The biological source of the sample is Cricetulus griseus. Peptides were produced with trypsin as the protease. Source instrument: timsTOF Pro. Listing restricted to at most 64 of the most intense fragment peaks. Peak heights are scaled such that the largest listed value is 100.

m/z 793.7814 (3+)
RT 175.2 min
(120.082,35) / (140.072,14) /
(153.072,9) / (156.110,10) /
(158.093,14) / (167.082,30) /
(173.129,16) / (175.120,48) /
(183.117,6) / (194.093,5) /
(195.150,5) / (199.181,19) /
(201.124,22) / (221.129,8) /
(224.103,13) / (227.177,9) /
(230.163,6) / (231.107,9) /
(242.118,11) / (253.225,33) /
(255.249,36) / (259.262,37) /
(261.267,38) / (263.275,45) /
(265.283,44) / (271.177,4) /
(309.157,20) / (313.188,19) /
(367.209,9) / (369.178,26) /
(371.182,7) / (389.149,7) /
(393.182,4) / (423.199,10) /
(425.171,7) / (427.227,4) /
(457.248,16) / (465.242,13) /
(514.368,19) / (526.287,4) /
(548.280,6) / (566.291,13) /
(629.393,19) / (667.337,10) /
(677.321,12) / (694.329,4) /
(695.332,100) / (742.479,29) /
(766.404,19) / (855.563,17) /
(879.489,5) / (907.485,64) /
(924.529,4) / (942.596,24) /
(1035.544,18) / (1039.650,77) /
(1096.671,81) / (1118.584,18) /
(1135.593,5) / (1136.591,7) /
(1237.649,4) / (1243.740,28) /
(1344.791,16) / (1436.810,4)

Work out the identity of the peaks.
175.120 is y1+ +R; 514.368 is y4+ +ILL; 629.393 is y5+ +D; 742.479 is y6+ +L; 855.563 is y7+ +L; 942.596 is y8+ +S; 1039.650 is y9+ +P; 1096.671 is y10+ +G; 1243.740 is y11+ +F; 1344.791 is y12+ +T; 465.242 is b1+ +(tmtpro)-C(cam); 566.291 is b2+ +T; 695.332 is b3+ +E; 907.485 is b5+ +VI; 1035.544 is b6+ +Q; 1136.591 is b7+ +T; 158.093 is y1-NH3+; 271.177 is y2-NH3+; 548.280 is b2-H2O+; 677.321 is b3-H2O+; 1118.584 is b7-H2O+; 667.337 is a3+; 879.489 is a5+; 173.129 is SL-CO internal; 199.181 is LL-CO internal; 201.124 is SL internal; 227.177 is LL internal; 526.287 is PSLLD internal; 120.082 is imm. F

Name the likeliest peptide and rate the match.
(tmtpro)-C(cam)TEVIQTFGPSLLDILLR
Certainty: firm, 99%

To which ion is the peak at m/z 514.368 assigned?
m/z 514.368, ion y4+, the last 4 residues (ILLR), charge 1+.

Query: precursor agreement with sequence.
By calculation the m/z is 793.7807, which means an error of +0.8 ppm.

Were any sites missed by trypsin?
None.